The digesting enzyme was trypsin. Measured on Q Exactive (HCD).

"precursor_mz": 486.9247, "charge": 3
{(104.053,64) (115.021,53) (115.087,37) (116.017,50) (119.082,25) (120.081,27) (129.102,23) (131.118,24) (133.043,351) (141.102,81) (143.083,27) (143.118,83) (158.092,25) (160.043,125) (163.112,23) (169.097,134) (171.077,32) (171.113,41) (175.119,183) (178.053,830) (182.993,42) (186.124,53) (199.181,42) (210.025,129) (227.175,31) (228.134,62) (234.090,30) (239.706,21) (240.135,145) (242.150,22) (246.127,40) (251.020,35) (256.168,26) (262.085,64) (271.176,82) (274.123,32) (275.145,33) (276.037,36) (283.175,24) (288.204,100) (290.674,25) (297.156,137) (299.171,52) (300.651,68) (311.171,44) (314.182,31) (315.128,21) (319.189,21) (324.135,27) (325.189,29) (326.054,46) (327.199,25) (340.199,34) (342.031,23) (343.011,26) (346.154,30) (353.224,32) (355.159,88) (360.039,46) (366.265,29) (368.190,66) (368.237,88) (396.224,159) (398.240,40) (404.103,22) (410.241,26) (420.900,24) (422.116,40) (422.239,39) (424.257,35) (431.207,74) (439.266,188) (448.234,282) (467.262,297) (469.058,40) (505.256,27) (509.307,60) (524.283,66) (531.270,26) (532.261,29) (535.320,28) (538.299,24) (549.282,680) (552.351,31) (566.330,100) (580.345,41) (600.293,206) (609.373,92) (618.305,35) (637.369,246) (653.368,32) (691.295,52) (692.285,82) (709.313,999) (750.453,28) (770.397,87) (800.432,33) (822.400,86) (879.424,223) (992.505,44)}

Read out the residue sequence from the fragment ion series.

The neutral mass is 1457.752 Da for the 3+ precursor at m/z 486.9247.

The y series is read from the C-terminus and starts from water plus a proton (19.018):
y1 175.119: +156.101 = R
y2 288.204: +113.085 = L/I
y3 448.234: +160.030 = C(+57.02)
y4 549.282: +101.048 = T
y5 709.313: +160.031 = C(+57.02)
y6 822.400: +113.087 = L/I
y7 879.424: +57.024 = G
y8 992.505: +113.081 = L/I
From the end of the y ladder to the whole peptide (MH+): 466.25 = a gap of unknown composition

b series read N-terminus first; origin at a proton (1.007):
b2 169.097: +168.090 = tentatively A + P, order unknown
b3 240.135: +71.038 = A
b4 311.171: +71.036 = A
b5 368.190: +57.019 = G
b6 467.262: +99.072 = V
b7 580.345: +113.083 = L/I
b8 637.369: +57.024 = G
b9 750.453: +113.084 = L/I

Combined: [168.090]AAGVLGLC(cam)TC(cam)LR. These steps give only the mass of each gap. I and L are not distinguished.

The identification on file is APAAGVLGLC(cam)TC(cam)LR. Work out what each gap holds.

168.090: AP, 168.090 by calculation
Peptide mass: 1457.748 Da (calculated).

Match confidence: 99%
Labelled peaks: 175.119 is y1, 288.204 is y2, 448.234 is y3, 549.282 is y4, 275.145 is y4²⁺, 709.313 is y5, 355.159 is y5²⁺, 822.400 is y6, 879.424 is y7, 992.505 is y8, 169.097 is b2, 240.135 is b3, 311.171 is b4, 368.190 is b5, 467.262 is b6, 580.345 is b7, 637.369 is b8, 750.453 is b9, 158.092 is y1-NH3, 271.176 is y2-NH3, 431.207 is y3-NH3, 531.270 is y4-H2O, 532.261 is y4-NH3, 691.295 is y5-H2O, 692.285 is y5-NH3, 346.154 is y5-H2O²⁺, 141.102 is a2, 283.175 is a4, 340.199 is a5, 439.266 is a6, 552.351 is a7, 609.373 is a8, 115.087 is internal AA-CO, 143.083 is internal AA, 143.118 is internal LG-CO, 171.113 is internal LG, 228.134 is internal AGV, 234.090 is internal C(cam)T-CO, 246.127 is internal LC(cam)-CO, 262.085 is internal C(cam)T, 274.123 is internal LC(cam), 297.156 is internal PAAG, 299.171 is internal AAGV, 396.224 is internal PAAGV, 404.103 is internal C(cam)TC(cam)-H2O, 422.116 is internal C(cam)TC(cam), 509.307 is internal PAAGVL, 133.043 is C(cam) immonium